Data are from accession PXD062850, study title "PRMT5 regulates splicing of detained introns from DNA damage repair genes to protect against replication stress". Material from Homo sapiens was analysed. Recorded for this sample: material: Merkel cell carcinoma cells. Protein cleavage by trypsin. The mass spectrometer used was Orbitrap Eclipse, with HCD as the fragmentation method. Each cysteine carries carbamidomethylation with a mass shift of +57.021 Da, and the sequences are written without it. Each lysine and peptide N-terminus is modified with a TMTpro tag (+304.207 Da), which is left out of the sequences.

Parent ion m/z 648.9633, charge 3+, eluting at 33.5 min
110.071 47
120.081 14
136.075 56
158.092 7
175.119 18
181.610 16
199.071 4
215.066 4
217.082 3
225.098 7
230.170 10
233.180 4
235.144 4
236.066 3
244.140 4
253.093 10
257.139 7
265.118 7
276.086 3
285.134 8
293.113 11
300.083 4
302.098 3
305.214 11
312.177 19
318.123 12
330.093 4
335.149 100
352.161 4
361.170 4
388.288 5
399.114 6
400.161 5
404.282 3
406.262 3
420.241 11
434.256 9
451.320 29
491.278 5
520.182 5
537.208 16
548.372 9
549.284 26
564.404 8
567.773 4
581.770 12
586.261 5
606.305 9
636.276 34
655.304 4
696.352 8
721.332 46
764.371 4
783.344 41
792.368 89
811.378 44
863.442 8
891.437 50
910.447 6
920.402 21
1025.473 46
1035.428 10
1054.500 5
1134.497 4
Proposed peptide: EDFDVDHFVSDCR
Chance of being right: 0.99
Error: +1.9 ppm
From protein: Conserved oligomeric Golgi complex subunit 2 (COG2, Q14746)
Location: 25-37
Protein's organism: Homo sapiens
Identified fragments:
110.07 → immonium H
120.08 → immonium F
158.09 → y1-NH3
175.12 → y1
217.08 → y3-NH3++
225.10 → int DH-CO
253.09 → int DH
257.14 → int HF-CO
285.13 → int HF
305.21 → cleaved tag
318.12 → y2-NH3
335.15 → y2
352.16 → int VDH
400.16 → int DHF
406.26 → a1
434.26 → b1
520.18 → y4-NH3
537.21 → y4
549.28 → b2
581.77 → b7++
636.28 → y5
655.30 → b8++
696.35 → b3
783.34 → y6
811.38 → b4
910.45 → b5
920.40 → y7
1025.47 → b6
1035.43 → y8
1134.50 → y9